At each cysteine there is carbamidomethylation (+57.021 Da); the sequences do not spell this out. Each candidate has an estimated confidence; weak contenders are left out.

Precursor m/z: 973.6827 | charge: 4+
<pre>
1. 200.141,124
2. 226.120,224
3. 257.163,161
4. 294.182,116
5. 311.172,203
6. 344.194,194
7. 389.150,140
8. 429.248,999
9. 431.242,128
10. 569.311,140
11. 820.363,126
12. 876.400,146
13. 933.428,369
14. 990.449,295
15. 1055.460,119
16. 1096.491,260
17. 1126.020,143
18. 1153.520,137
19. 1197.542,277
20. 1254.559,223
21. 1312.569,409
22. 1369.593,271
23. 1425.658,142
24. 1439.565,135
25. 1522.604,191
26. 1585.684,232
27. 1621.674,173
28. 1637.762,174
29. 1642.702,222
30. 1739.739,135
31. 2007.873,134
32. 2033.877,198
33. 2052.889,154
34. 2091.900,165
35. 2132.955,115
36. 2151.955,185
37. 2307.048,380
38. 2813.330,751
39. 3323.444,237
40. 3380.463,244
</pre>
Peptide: not identified

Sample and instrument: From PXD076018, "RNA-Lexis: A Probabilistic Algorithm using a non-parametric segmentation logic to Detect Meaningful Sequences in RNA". The sample analysed here came from Homo sapiens. Proteins were digested with trypsin. The spectra were recorded on Orbitrap Exploris 480. These are deconvoluted peaks, so an ion of higher charge, the precursor included, can appear at its 1+ m/z.